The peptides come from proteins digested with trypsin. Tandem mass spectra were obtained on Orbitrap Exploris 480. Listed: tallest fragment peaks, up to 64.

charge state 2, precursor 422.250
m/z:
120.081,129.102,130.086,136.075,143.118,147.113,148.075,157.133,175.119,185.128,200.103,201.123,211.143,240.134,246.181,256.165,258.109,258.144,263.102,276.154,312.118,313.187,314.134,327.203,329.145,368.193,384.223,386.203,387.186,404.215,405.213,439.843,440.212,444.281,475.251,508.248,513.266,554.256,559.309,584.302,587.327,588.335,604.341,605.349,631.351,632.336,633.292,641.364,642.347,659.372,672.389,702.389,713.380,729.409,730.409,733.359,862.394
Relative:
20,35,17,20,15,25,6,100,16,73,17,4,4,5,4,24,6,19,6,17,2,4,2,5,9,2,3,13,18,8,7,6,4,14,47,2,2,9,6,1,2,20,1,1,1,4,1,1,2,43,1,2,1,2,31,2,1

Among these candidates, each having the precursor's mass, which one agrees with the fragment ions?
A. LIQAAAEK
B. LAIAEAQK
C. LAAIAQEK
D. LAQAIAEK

It's C: LAAIAQEK. Ion matches (b and y): 3 for A, 5 for B, 9 for C and 7 for D.

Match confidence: 99%
Annotated peaks:
129.10,y1-H2O
130.09,y1-NH3
147.11,y1
157.13,a2
185.13,b2
200.10,int. AQ
256.17,b3
258.11,int. QE
258.14,y2-H2O
276.15,y2
313.19,int. IAQ
327.20,int. AAIA
329.15,int. AQE
384.22,int. AIAQ
386.20,y3-H2O
387.19,y3-NH3
404.22,y3
475.25,y4
588.34,y5
641.36,y6-H2O
642.35,y6-NH3
659.37,y6
713.38,y7-NH3
730.41,y7